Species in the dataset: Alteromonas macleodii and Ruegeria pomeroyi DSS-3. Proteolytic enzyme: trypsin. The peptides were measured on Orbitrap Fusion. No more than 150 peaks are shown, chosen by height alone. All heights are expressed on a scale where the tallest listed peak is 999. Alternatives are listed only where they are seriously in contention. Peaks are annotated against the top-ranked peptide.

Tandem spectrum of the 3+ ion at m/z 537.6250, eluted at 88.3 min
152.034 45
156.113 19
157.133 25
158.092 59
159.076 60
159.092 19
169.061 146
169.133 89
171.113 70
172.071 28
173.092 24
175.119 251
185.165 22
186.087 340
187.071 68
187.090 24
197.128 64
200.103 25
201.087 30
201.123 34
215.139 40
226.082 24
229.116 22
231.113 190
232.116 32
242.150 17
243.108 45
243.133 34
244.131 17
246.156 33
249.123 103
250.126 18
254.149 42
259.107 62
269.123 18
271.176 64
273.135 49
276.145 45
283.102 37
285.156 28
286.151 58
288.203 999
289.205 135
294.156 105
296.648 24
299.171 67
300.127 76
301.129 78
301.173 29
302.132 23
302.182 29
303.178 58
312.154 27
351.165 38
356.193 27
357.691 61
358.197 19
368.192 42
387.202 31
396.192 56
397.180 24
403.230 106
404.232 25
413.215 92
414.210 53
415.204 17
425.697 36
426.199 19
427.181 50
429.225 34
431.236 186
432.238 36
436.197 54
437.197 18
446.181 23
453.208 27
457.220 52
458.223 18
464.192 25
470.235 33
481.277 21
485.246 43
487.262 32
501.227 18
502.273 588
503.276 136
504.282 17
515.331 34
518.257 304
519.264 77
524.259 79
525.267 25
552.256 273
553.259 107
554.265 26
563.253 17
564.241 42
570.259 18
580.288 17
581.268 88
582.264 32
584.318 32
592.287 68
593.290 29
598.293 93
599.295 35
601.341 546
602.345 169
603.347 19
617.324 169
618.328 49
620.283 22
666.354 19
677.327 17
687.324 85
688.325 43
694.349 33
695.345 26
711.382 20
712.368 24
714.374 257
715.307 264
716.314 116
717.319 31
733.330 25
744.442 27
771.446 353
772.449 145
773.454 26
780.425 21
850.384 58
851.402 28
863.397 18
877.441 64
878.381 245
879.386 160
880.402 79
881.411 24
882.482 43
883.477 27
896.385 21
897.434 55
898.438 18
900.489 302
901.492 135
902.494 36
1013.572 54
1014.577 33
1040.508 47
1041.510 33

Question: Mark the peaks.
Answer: y1 = 175.119; y2 = 303.178; y3 = 431.236; y4 = 502.273; y5 = 601.341; y5^2 = 301.173; y7 = 771.446; y8 = 900.489; y9 = 1013.572; b2 = 186.087; b3 = 299.171; b4 = 356.193; b5 = 470.235; b6 = 598.293; b7 = 711.382; b9 = 897.434; y2-NH3 = 286.151; y3-NH3 = 414.210; y4-NH3 = 485.246; y5-NH3 = 584.318; y8-H2O = 882.482; b2-NH3 = 169.061; b5-NH3 = 453.208; b6-H2O = 580.288; b6-NH3 = 581.268; b7-NH3 = 694.349; a2 = 158.092; a3 = 271.176; internal IGN = 285.156; internal QIGN = 413.215; b2 13C = 187.090; y3 13C = 432.238; y4 13C = 503.276; y4 13C2 = 504.282; b6 13C = 599.295; y5 13C = 602.345; y5 13C2 = 603.347; y7 13C = 772.449; y7 13C2 = 773.454; y8-H2O 13C = 883.477; b9 13C = 898.438; y8 13C = 901.492; y8 13C2 = 902.494; y9 13C = 1014.577

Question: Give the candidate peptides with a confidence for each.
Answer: GQIGNQIEGIVAQQR (almost certain)
Likely co-fragmented peptide: EFGVHYYPVDDIR/3 at m/z 537.26, with y2 = 288.203; y3 = 403.230; y4 = 518.257; y5 = 617.324; y6 = 714.374; b6 = 733.330; y7 = 877.441; y8 = 1040.508